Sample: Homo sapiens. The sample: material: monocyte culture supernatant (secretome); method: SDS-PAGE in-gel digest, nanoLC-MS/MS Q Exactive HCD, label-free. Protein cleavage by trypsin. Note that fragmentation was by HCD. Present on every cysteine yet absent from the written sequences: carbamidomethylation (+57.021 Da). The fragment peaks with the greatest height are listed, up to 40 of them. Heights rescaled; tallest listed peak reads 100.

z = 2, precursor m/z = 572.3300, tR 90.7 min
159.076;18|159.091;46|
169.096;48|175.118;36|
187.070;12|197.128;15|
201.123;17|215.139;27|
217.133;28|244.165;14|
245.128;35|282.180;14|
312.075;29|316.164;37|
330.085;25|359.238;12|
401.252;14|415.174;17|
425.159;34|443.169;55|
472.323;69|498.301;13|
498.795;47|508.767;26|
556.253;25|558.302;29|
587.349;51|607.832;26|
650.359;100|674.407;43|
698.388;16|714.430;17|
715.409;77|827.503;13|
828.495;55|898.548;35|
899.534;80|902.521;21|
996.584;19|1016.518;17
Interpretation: FPAIQN[+0.9840]LALR
Match confidence: high
Other contenders: none
Formula: C53H86N14O14 | Calculated monoisotopic mass: 1142.6448 Da | Mass error: +0.6 ppm | Backbone bonds with an ion: 8 of 9 | Source protein: Monocyte differentiation antigen CD14 (CD14, P08571) | Location: 221-230 | Precursor neutral mass: 1142.645 Da
Assignments:
175.118  y1 +R
359.238  y3 +AL
472.323  y4 +L
587.349  y5 +N[+0.9840]
715.409  y6 +Q
828.495  y7 +I
899.534  y8 +A
996.584  y9 +P
498.795  y9++
245.128  b2 +FP
316.164  b3 +A
698.388  y6-NH3
217.133  a2
169.096  internal PA
282.180  internal PAI